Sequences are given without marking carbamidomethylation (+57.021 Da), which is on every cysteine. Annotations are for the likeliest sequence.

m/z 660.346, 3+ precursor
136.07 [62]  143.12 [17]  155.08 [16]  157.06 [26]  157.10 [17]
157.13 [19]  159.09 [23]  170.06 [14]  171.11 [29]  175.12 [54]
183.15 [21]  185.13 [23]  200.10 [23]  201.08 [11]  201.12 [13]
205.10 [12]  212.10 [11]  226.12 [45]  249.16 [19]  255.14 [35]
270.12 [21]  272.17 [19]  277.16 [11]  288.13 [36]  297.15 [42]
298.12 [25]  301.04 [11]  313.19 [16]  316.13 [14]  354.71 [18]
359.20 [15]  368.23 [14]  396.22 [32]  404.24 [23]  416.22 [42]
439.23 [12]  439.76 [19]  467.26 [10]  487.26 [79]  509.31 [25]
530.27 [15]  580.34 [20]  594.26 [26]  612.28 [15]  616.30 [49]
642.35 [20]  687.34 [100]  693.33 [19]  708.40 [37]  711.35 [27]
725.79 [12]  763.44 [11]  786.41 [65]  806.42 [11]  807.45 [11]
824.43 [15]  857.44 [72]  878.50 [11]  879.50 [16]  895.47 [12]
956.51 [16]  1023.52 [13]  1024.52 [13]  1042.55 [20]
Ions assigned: 175.12 (y1 +R); 272.17 (y2 +P); 359.20 (y3 +S); 416.22 (y4 +G); 487.26 (y5 +A); 616.30 (y6 +E); 687.34 (y7 +A); 786.41 (y8 +V); 857.44 (y9 +A); 956.51 (y10 +V); 316.13 (b2 +EW); 612.28 (b5 +PQA); 711.35 (b6 +V); 824.43 (b7 +L); 895.47 (b8 +A); 1023.52 (b9 +Q); 255.14 (y2-NH3); 200.10 (y4-NH3++); 298.12 (b2-H2O); 594.26 (b5-H2O); 693.33 (b6-H2O); 806.42 (b7-H2O); 288.13 (a2); 143.12 (internal-AV-CO); 157.13 (internal-LA-CO); 171.11 (internal-AV); 185.13 (internal-LA); 201.08 (internal-AE); 226.12 (internal-PQ); 297.15 (internal-PQA); 313.19 (internal-LAQ); 396.22 (internal-PQAV); 509.31 (internal-PQAVL); 580.34 (internal-PQAVLA); 159.09 (immonium W); 1024.52 (b9 M+1)
Proposed peptides:
1. EWPQAVLAQVAVAEAGSPR 0.99
Mods: none
Calculated monoisotopic mass: 1978.0272 Da
Bonds covered: 15 of 18
Organism: Nitrospira moscoviensis
Neutral mass: 1978.016 Da

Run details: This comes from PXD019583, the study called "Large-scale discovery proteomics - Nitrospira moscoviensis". The specimen is from Nitrospira moscoviensis. The sample: run type: fraction series; strain: M-1; genome: NZ_CP011801.1; material: cells; medium: NOB mineral salts medium with nitrite; setting: membrane bioreactor, steady state; extract: soluble protein fraction, high pH reversed-phase fractionated; fraction: high pH fraction 6. Protease used: trypsin. Measured on Q Exactive.